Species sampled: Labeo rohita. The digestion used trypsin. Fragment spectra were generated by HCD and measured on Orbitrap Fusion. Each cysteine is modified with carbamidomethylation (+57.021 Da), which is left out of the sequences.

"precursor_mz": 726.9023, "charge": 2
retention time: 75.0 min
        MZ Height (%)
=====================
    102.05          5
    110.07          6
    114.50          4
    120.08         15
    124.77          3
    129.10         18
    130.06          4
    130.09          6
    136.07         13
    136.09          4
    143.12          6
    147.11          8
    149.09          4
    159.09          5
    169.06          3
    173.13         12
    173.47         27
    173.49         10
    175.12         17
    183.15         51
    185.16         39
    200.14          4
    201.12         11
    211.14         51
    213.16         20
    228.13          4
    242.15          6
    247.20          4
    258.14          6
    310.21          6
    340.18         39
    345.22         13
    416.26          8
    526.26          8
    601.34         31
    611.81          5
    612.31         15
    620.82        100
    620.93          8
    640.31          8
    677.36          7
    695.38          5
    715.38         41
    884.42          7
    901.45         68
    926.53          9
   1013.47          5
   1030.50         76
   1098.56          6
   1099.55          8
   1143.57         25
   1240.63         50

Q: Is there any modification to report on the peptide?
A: Modifications to report: none.

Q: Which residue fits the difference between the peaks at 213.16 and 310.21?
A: Spacing 97.05 -> proline (P), residue mass 97.05.

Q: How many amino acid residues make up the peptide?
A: The peptide is 13 residues long.

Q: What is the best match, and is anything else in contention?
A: VLPLEWNGQAGLR
Estimated confidence: almost certain

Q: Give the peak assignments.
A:
| m/z | ion |
|---|---|
| 102.05 | E immonium |
| 159.09 | W immonium |
| 175.12 | y(1) |
| 183.15 | LP-CO internal |
| 185.16 | a(2) |
| 211.14 | LP internal |
| 213.16 | b(2) |
| 242.15 | AGL internal |
| 310.21 | b(3) |
| 340.18 | PLE internal |
| 345.22 | y(3) |
| 416.26 | y(4) |
| 526.26 | PLEW internal |
| 601.34 | y(6) |
| 611.81 | y(11)-H2O++ |
| 612.31 | y(11)-NH3++ |
| 620.82 | y(11)++ |
| 677.36 | y(12)++ |
| 715.38 | y(7) |
| 901.45 | y(8) |
| 1013.47 | y(9)-NH3 |
| 1030.50 | y(9) |
| 1143.57 | y(10) |
| 1240.63 | y(11) |

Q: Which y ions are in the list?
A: y1, y3, y4, y6, y7, y8, y9, y10, y11 and y12.

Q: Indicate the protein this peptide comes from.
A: Macrophage mannose receptor 1-like protein (ROHU_032108, A0A498LHV4), residues 1481 to 1493 (shared; other genes: 1).

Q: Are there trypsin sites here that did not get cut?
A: No missed cleavages.